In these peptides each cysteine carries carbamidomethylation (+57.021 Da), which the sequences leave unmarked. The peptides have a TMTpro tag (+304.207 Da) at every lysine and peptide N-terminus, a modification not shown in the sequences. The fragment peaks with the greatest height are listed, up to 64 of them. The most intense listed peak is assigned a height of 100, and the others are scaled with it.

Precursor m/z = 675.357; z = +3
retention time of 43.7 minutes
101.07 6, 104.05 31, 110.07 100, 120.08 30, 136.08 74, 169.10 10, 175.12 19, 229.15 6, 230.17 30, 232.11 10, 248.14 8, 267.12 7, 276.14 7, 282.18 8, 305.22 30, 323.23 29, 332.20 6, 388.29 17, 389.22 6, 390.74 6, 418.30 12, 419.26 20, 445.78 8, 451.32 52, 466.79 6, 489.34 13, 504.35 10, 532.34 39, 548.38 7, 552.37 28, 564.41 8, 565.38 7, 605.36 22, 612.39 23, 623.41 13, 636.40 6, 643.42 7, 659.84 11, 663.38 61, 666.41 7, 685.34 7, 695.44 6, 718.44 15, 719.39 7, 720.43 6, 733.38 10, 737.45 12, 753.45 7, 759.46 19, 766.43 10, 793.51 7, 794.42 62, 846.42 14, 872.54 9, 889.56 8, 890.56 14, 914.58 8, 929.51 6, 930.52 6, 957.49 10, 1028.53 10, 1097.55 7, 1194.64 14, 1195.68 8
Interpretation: NIMMYACVNATK
Probability: 90%
Could also be: none found
PTMs: only the fixed ones
Elemental formula: C75[13C]14H148N18[15N]4O24S3
Calculated monoisotopic mass: 2023.0550 Da
Matched intensity: 43%
Backbone bonds with an ion: 10 of 11
Protein: DmX-like protein 2 (Dmxl2, Q8BPN8)
Precursor neutral mass: 2023.049 Da
Residues the ladder does not order: C7-V8
Peak assignments: 104.05 imm. M | 136.08 imm. Y | 305.22 whole tag | 419.26 b1+ | 451.32 y1+ | 504.35 a2+ | 532.34 b2+ | 552.37 y2+ | 623.41 y3+ | 663.38 b3+ | 720.43 y4-NH3+ | 737.45 y4+ | 766.43 a4+ | 794.42 b4+ | 957.49 b5+ | 1028.53 b6+

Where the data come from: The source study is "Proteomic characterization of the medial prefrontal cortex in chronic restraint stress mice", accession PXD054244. The biological material was derived from Mus musculus. Sample conditions: material: medial prefrontal cortex. Proteins were proteolysed with trypsin. Measured on Orbitrap Fusion Lumos.